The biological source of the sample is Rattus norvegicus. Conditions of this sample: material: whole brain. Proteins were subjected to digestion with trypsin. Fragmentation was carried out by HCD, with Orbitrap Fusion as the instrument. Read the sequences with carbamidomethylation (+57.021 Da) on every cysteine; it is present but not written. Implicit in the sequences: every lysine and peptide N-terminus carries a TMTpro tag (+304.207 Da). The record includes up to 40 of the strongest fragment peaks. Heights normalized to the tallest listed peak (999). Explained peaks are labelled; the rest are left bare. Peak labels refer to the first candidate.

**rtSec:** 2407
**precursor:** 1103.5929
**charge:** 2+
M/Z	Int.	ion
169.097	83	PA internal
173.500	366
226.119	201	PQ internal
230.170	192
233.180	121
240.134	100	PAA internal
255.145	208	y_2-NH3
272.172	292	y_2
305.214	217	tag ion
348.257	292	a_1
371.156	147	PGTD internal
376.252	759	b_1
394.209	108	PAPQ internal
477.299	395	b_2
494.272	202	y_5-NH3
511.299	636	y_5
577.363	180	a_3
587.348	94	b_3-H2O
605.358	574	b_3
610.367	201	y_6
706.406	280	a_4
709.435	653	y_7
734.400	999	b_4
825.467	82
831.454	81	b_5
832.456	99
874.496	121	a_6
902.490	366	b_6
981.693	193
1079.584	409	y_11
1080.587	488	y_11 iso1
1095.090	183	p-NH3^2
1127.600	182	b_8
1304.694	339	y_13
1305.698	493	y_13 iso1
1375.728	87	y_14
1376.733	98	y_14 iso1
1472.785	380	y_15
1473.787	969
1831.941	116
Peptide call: ATQEPAPQPGTDVVPAAPR - 99%
Modifications: only the fixed ones | Elemental formula: C90[13C]7H157N25[15N]2O31 | Calculated monoisotopic mass: 2205.1714 Da | Precursor mass error: -0.1 ppm | Share of listed intensity explained: 82% | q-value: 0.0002 | Precursor neutral mass: 2205.171 Da | Order not shown by the fragments: P7-Q8, P9-D12, P15-A17, P18-R19